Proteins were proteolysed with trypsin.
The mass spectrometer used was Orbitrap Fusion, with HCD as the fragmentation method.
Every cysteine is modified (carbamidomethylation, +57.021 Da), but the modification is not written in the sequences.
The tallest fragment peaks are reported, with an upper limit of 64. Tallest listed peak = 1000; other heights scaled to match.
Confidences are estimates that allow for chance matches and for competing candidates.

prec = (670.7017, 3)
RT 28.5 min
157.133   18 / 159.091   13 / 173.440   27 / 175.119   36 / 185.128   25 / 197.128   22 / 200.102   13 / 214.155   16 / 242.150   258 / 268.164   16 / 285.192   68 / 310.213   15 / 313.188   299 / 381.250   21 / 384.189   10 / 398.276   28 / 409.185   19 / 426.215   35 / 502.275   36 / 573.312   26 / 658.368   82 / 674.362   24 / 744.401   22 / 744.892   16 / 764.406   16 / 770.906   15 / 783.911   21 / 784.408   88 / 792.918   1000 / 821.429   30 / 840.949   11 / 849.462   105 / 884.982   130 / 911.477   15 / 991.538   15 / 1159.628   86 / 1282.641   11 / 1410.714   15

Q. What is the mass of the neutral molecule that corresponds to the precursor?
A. The expression (m/z − 1.00728) × 3 evaluates to 2009.083 Da.

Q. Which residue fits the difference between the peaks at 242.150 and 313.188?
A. Taking the difference yields 71.038, in agreement with alanine (A), residue mass 71.037.

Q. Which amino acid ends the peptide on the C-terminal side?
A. R, arginine.

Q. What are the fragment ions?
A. 157.133 -> internal-AI-CO; 175.119 -> y_1; 185.128 -> internal-AI; 200.102 -> internal-AQ; 214.155 -> a_3; 242.150 -> b_3; 268.164 -> internal-IPG; 285.192 -> a_4; 313.188 -> b_4; 426.215 -> internal-PGDR; 502.275 -> y_5; 573.312 -> y_6; 658.368 -> y_13++; 674.362 -> y_7; 744.401 -> y_15++; 783.911 -> y_16-H2O++; 784.408 -> y_16-NH3++; 792.918 -> y_16++; 821.429 -> y_8; 840.949 -> y_17-NH3++; 849.462 -> y_17++; 884.982 -> y_18++; 991.538 -> y_10; 1159.628 -> y_12

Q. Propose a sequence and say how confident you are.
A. GAIAIPGDRPAGIFTAGAAQR (prob. 0.99)

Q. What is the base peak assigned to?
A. For m/z 792.918, the assignment is y_16++: the last 16 residues (PGDRPAGIFTAGAAQR), charge 2+.

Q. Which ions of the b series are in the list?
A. b3 and b4.

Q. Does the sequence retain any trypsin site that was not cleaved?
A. No, none.

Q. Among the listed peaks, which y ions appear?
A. y1, y5, y6, y7, y8, y10, y12, y13, y15, y16, y17 and y18.